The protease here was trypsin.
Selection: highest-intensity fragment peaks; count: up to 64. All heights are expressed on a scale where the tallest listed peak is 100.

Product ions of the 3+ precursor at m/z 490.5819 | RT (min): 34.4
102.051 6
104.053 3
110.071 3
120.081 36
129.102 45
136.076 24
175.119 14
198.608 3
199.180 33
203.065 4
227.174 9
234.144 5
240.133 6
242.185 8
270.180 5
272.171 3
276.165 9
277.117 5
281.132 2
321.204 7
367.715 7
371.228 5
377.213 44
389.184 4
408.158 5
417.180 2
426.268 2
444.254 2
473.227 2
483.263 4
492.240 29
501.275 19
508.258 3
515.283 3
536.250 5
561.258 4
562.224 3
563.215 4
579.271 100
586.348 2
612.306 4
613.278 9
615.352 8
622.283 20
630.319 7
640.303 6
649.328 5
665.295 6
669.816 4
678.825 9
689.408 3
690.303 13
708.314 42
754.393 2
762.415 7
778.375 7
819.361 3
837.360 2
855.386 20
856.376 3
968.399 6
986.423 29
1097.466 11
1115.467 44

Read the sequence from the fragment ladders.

The precursor ion at m/z 490.5819 carries charge 3+, so its neutral mass is 1468.724 Da.

Beginning at water plus a proton (19.018), read the y ions from the C-terminus:
y1 175.119: +156.101 = R
y2 276.165: +101.046 = T
y3 377.213: +101.048 = T
y4 492.240: +115.027 = D
y5 579.271: +87.031 = S
y6 708.314: +129.043 = E
y7 855.386: +147.072 = F
y8 986.423: +131.037 = M
y9 1115.467: +129.044 = E
Spacing between the final y ion and MH+: 354.26 = unidentified residues

For the b series, read from the N-terminus and start from a proton (1.007):
b2 227.174: +226.167 = maybe L/I + L/I
b 615.352: +388.178 = unidentified residues
b 762.415: +147.063 = F

Between the cleavages of b 227.174 and y 1115.467, by the precursor mass: 128.10 = K

Partial sequence: (226.167 Da)KEMFESDTTR.

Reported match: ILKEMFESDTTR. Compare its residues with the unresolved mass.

- IL: calculated 226.168, observed 226.167
Whole peptide: calculated 1468.723 Da, measured 1468.724.

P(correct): 99%
Assigned peaks: 175.12 y1 | 276.17 y2 | 377.21 y3 | 492.24 y4 | 579.27 y5 | 708.31 y6 | 855.39 y7 | 986.42 y8 | 1115.47 y9 | 622.28 y10^2+ | 678.83 y11^2+ | 227.17 b2 | 615.35 b5 | 762.42 b6 | 561.26 y5-H2O | 281.13 y5-H2O^2+ | 690.30 y6-H2O | 613.28 y10-H2O^2+ | 669.82 y11-H2O^2+ | 234.14 b4-NH3^2+ | 199.18 a2 | 203.07 int. SD | 242.19 int. LK | 277.12 int. FE | 371.23 int. LKE | 389.18 int. KEM | 408.16 int. EMF | 536.25 int. KEMF | 104.05 Imm-M | 120.08 Imm-F